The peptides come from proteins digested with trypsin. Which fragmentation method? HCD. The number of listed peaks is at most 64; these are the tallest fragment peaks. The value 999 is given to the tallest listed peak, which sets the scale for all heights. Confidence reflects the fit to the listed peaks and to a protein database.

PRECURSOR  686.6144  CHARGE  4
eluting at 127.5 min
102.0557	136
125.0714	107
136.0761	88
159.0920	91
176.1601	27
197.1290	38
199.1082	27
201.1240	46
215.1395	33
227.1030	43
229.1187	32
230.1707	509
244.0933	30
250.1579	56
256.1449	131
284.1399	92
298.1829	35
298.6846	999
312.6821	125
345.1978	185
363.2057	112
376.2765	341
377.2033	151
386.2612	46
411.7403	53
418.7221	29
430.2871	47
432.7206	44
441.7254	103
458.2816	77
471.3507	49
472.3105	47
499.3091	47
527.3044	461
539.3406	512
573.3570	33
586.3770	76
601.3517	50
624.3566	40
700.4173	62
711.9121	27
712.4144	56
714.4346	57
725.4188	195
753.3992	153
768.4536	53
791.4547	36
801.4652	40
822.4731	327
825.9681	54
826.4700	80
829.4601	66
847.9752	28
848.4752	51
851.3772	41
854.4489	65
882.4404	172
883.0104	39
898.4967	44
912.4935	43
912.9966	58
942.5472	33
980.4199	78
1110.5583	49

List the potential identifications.
(tmt)-DIS(ph)PEEIDLK(tmt)NEPWYK(tmt)
How sure: 99%

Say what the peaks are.
y1	376.2765
y2	539.3406
y3	725.4188
y4	822.4731
y4++	411.7403
y7++	711.9121
y8++	768.4536
y9++	825.9681
b1	345.1978
b2	458.2816
b5	851.3772
b6	980.4199
b3-H3PO4	527.3044
b4-H3PO4	624.3566
b5-H3PO4	753.3992
b6-H3PO4	882.4404
b8-H3PO4	1110.5583
b11-H3PO4++	847.9752
b12-H3PO4++	912.4935
a2	430.2871
int PE-CO	199.1082
int ID-CO	201.1240
int PE	227.1030
int ID	229.1187
int NE	244.0933
int PW-CO	256.1449
int PW	284.1399
int LK(tmt)	471.3507
int K(tmt)N	472.3105
int DLK(tmt)	586.3770
int K(tmt)NE	601.3517
int DLK(tmt)N	700.4173
int LK(tmt)NE	714.4346
imm(E)	102.0557
imm(Y)	136.0761
imm(W)	159.0920
whole tag	230.1707
y9++ 13C	826.4700
b11-H3PO4++ 13C	848.4752
b12-H3PO4++ 13C	912.9966

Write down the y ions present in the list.
y1, y2, y3, y4, y7, y8 and y9.

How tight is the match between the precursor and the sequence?
The computed m/z is 686.6104; the error is therefore +5.8 ppm.

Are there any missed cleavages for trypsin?
Uncut after K10; total 1.

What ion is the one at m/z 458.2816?
m/z 458.2816, ion b2, the first 2 residues (DI), charge 1+.